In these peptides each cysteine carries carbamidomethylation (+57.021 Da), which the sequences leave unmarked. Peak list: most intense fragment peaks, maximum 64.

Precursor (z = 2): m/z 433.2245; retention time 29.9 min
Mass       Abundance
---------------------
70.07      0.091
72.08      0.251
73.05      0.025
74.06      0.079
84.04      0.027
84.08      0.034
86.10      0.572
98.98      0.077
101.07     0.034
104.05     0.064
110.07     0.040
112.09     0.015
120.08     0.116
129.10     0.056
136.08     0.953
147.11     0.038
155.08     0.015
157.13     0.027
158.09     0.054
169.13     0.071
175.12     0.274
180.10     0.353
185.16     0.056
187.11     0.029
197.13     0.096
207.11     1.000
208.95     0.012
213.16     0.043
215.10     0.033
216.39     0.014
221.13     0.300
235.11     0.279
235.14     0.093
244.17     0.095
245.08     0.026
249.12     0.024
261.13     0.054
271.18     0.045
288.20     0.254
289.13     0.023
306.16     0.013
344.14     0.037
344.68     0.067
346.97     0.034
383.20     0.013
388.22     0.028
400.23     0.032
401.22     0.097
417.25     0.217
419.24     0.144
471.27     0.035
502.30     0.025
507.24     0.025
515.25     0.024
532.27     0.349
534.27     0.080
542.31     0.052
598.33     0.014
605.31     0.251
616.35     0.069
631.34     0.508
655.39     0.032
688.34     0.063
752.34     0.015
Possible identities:
#1 AYVDELR (0.99)
PTMs: none; Calculated monoisotopic mass: 864.4341 Da; Precursor error: +0.4 ppm; Bonds covered: 5 of 6; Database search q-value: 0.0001; From protein: Aspartyl/glutamyl-tRNA(Asn/Gln) amidotransferase subunit B (gatB, Q0RDI4); Location: 191-197; Protein's organism: Frankia alni; Measured neutral mass: 864.434 Da
Fragment ions:
72.08	imm V
84.04	imm E-H2O
86.10	imm L/I
112.09	imm R-NH3
136.08	imm Y
158.09	y1-NH3
175.12	y1
187.11	int VD-CO
207.11	a2
215.10	int VD
235.11	b2
245.08	int DE
271.18	y2-NH3
288.20	y2
344.14	int VDE
417.25	y3
515.25	y4-NH3
532.27	y4
631.34	y5

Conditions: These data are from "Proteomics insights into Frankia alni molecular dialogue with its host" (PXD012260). Sample: Frankia alni ACN14a. Sample details: strain: ACN14a. The protease here was trypsin. Mass spectrometer used: Q Exactive.